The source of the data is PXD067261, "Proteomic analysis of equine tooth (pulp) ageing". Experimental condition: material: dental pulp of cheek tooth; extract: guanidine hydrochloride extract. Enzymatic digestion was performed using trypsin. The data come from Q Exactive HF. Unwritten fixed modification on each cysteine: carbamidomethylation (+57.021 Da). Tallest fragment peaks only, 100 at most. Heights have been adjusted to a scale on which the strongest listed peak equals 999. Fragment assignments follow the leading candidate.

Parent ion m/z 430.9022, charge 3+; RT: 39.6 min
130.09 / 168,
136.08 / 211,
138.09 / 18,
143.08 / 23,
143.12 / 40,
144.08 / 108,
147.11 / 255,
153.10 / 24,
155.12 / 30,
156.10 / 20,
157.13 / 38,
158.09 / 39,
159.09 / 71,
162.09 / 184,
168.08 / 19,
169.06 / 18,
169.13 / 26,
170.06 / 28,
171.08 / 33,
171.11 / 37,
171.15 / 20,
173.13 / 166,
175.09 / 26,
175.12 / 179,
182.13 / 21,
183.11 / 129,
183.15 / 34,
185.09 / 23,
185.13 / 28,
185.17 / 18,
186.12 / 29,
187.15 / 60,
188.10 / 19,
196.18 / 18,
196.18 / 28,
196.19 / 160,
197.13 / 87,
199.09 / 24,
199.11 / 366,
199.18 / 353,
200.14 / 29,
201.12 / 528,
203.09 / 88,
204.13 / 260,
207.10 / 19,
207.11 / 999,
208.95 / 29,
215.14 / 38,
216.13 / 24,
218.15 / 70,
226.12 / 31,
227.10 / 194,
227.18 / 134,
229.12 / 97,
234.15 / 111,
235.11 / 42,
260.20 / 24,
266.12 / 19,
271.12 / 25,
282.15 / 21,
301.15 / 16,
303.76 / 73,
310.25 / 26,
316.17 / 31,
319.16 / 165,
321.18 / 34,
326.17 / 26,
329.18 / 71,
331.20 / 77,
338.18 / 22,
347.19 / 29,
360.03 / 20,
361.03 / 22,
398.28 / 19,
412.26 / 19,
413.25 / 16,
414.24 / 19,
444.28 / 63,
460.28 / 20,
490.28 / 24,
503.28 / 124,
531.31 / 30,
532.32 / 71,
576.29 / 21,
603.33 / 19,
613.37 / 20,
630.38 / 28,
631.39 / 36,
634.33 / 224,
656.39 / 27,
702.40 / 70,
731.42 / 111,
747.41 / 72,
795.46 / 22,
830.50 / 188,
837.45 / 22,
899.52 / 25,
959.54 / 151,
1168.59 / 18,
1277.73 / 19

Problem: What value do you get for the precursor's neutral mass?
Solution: 1289.685 Da. Working: subtract the proton mass 1.00728 from the m/z, then multiply by 3.

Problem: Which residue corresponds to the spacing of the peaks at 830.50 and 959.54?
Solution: A difference of 129.04 is observed; it matches glutamate (E), residue mass 129.04.

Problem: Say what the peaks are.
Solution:
* 147.11 = y1 +K
* 234.15 = y2 +S
* 444.28 = y4 +PI
* 731.42 = y6 +MR
* 830.50 = y7 +V
* 959.54 = y8 +E
* 235.11 = b2 +SF
* 130.09 = y1-NH3
* 216.13 = y2-H2O
* 207.11 = a2
* 326.17 = int(PEV)

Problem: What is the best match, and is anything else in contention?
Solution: SFPEVMRPISK (confidence 99%)
Apparently also in the isolation window: DLVAIEAK, 2+, precursor 429.75. Ions: y2 218.15, b2 229.12, y3 347.19, y4 460.28, y5 531.31, y6 630.38